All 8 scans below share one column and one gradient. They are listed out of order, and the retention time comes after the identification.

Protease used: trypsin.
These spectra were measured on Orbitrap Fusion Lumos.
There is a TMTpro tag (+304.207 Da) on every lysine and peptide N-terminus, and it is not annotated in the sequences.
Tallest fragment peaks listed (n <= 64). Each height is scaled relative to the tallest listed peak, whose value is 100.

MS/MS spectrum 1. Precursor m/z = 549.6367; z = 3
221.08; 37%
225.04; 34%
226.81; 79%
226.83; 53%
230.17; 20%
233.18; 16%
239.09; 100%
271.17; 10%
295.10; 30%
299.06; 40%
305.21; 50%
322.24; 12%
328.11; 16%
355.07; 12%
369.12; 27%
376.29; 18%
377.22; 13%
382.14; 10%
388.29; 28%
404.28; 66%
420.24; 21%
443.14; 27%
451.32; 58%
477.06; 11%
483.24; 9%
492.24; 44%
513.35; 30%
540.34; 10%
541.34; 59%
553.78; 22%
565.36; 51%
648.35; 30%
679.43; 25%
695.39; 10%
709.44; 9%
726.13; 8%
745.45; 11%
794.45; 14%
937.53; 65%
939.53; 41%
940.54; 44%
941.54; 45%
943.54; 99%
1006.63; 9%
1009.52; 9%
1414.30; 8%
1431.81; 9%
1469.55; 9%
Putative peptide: VHPN[Deamidated]DDVNK
Assignment confidence: almost certain, 98%
Annotation:
451.32: y1
565.36: y2
1009.52: y6
553.78: y7++
404.28: b1
541.34: b2
271.17: b2++
377.22: b4++
492.24: b6++
483.24: b6-H2O++
376.29: a1
513.35: a2
328.11: internal PN[Deamidated]D
443.14: internal PN[Deamidated]DD
305.21: cleaved tag
Retention time: 39.0 min

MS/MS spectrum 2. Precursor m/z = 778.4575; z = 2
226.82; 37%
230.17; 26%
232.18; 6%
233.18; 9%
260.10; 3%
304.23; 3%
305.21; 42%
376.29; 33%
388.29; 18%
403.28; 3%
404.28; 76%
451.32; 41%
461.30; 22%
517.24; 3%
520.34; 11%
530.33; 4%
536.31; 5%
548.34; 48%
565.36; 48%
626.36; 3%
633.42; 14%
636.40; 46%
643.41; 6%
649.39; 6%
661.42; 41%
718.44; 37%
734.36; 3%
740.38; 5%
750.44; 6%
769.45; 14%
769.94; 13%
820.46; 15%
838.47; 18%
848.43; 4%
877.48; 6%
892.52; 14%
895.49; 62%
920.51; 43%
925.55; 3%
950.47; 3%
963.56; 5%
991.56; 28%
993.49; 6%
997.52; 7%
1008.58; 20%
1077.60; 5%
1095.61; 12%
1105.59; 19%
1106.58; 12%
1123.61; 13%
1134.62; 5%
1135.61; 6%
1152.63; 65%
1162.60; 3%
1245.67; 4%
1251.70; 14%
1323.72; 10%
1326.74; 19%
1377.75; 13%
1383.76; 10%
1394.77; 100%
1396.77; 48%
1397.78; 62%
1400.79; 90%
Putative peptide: VGSLGW[Oxidation]ANK
Assignment confidence: highly likely, 90%
Annotation:
451.32: y1
565.36: y2
636.40: y3
838.47: y4
895.49: y5
1008.58: y6
1095.61: y7
1152.63: y8
404.28: b1
461.30: b2
548.34: b3
661.42: b4
718.44: b5
920.51: b6
991.56: b7
1105.59: b8
820.46: y4-H2O
1077.60: y7-H2O
1134.62: y8-H2O
1135.61: y8-NH3
530.33: b3-H2O
643.41: b4-H2O
376.29: a1
520.34: a3
633.42: a4
892.52: a6
963.56: a7
769.45: parent-H2O++
769.94: parent-NH3++
260.10: internal GW[Oxidation]
305.21: cleaved tag
Retention time: 62.8 min

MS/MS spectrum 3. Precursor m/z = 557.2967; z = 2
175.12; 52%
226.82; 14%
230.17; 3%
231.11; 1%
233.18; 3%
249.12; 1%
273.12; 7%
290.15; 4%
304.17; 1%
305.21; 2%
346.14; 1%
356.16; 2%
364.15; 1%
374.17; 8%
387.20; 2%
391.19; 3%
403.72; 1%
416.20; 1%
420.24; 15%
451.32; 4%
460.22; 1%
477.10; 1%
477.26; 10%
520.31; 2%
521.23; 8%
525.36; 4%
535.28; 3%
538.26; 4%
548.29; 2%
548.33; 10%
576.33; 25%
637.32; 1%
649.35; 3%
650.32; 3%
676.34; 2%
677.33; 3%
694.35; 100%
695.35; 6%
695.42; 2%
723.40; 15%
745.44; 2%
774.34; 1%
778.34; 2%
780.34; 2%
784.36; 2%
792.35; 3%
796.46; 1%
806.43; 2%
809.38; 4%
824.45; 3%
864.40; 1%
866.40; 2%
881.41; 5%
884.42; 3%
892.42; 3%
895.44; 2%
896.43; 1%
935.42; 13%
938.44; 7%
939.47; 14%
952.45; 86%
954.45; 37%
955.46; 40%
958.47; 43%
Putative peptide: N[Deamidated]GVFTDR
Assignment confidence: almost certain, 99%
Annotation:
175.12: y1
290.15: y2
391.19: y3
538.26: y4
637.32: y5
694.35: y6
420.24: b1
477.26: b2
576.33: b3
723.40: b4
824.45: b5
939.47: b6
273.12: y2-NH3
374.17: y3-NH3
521.23: y4-NH3
676.34: y6-H2O
677.33: y6-NH3
806.43: b5-H2O
548.33: a3
796.46: a5
548.29: parent-H2O++
231.11: internal FT-H2O
249.12: internal FT
304.17: internal GVF
346.14: internal FTD-H2O
364.15: internal FTD
305.21: cleaved tag
Retention time: 46.4 min

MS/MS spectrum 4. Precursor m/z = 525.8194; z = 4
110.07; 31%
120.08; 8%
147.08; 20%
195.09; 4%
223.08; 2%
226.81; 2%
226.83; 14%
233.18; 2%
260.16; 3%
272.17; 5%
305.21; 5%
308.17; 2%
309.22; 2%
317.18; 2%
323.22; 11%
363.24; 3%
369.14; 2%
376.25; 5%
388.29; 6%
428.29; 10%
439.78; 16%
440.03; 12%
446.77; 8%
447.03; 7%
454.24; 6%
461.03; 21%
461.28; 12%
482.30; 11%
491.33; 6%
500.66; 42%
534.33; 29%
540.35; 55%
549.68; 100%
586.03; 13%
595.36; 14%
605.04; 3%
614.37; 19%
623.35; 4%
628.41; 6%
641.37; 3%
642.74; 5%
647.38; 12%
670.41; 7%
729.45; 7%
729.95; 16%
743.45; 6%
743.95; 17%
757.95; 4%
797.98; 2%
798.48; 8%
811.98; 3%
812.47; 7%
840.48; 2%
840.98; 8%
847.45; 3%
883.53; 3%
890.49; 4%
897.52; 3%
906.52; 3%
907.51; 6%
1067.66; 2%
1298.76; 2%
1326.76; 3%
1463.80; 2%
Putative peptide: ALRPLPDKFHGLQ
Assignment confidence: almost certain, 99%
Annotation:
147.08: y1
260.16: y2
317.18: y3
454.24: y4
623.35: y8++
376.25: b1
323.22: b3++
428.29: b5++
1067.66: b7
534.33: b7++
500.66: b8+++
549.68: b9+++
595.36: b10+++
614.37: b11+++
628.41: b3-NH3
363.24: b4-NH3++
195.09: internal HG
308.17: internal HGL
110.07: immonium H
120.08: immonium F
305.21: cleaved tag
Retention time: 64.3 min

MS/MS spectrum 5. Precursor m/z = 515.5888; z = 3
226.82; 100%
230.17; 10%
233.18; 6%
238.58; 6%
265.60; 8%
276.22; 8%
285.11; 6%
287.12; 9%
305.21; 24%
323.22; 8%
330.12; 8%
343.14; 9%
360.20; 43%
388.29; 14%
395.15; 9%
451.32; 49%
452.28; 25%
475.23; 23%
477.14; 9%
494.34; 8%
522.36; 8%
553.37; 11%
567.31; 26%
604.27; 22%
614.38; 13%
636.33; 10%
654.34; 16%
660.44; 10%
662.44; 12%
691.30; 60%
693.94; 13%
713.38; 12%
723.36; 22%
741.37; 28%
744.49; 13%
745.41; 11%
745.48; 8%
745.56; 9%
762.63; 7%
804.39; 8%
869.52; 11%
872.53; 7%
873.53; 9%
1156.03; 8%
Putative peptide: FN[Deamidated]SSLSEDGQR
Assignment confidence: almost certain, 99%
Annotation:
360.20: y3
475.23: y4
604.27: y5
691.30: y6
804.39: y7
452.28: b1
567.31: b2
654.34: b3
741.37: b4
636.33: b3-H2O
723.36: b4-H2O
713.38: a4
305.21: cleaved tag
Retention time: 49.9 min

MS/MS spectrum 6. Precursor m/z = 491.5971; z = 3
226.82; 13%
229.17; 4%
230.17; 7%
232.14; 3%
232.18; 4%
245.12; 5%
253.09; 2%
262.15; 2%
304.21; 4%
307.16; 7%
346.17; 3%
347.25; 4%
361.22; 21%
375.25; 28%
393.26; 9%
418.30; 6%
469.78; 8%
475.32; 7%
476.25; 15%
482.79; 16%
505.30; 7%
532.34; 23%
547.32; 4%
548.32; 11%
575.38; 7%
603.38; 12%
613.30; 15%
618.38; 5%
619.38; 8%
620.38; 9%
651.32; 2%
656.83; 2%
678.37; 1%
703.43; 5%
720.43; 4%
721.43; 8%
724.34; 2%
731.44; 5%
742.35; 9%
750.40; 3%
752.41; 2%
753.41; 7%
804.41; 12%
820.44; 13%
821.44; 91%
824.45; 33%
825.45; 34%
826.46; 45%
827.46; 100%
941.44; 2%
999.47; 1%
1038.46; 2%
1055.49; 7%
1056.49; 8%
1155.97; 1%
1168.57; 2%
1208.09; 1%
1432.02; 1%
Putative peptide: LGGAQQ[Deamidated]HDSVR
Assignment confidence: highly likely, 95%
Annotation:
361.22: y3
476.25: y4
613.30: y5
307.16: y5++
742.35: y6
941.44: y8
1055.49: y10
418.30: b1
475.32: b2
532.34: b3
603.38: b4
731.44: b5
724.34: y6-H2O
1038.46: y10-NH3
575.38: a4
1056.49: y10 isotope
Retention time: 33.5 min

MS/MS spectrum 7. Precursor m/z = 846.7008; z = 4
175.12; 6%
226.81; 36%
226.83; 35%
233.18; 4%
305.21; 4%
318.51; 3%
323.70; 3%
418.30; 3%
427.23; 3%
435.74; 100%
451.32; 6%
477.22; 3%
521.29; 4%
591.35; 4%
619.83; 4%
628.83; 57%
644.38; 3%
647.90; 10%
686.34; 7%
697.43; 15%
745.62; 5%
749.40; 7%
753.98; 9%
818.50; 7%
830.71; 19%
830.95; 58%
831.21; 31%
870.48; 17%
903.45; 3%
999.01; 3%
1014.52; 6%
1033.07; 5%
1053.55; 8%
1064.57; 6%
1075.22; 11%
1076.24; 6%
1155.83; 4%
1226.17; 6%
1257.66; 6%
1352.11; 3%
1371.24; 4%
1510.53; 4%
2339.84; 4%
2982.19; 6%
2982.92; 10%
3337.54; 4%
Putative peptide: TDLDKLVIEM[Oxidation]ETN[Deamidated]GTIDPEEAIRR
Assignment confidence: almost certain, 99%
Annotation:
175.12: y1
644.38: y5
870.48: y7
435.74: y7++
628.83: y11++
686.34: y12++
521.29: b2
749.40: b4
591.35: b5++
647.90: b6++
697.43: b7++
753.98: b8++
818.50: b9++
1064.57: b13++
1257.66: b17++
427.23: y7-NH3++
619.83: y11-H2O++
830.71: parent-CH4SO++++
305.21: cleaved tag
830.95: parent-CH4SO++++ isotope
831.21: parent-CH4SO++++ 2nd isotope
Retention time: 75.1 min

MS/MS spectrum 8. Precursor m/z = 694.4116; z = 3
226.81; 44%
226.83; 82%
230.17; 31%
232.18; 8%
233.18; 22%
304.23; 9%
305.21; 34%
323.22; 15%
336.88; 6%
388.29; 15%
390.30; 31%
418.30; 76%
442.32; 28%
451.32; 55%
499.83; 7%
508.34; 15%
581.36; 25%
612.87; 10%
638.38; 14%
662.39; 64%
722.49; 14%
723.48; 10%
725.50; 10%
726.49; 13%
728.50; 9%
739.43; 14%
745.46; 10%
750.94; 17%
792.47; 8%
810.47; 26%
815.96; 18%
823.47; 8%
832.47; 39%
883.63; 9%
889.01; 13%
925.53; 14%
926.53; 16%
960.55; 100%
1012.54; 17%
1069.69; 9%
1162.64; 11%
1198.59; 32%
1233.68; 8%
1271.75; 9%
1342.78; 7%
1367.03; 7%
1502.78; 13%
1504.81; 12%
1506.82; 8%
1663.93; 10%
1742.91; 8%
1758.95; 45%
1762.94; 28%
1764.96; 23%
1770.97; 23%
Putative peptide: IYGTAW[Oxidation]ADKK
Assignment confidence: highly likely, 90%
Annotation:
451.32: y1
883.63: y2
442.32: y2++
499.83: y3++
1069.69: y4
1271.75: y5
1342.78: y6
750.94: y8++
1663.93: y9
832.47: y9++
418.30: b1
581.36: b2
638.38: b3
739.43: b4
810.47: b5
1012.54: b6
1198.59: b8
815.96: b9++
823.47: y9-H2O++
792.47: b5-H2O
390.30: a1
305.21: cleaved tag
Retention time: 61.1 min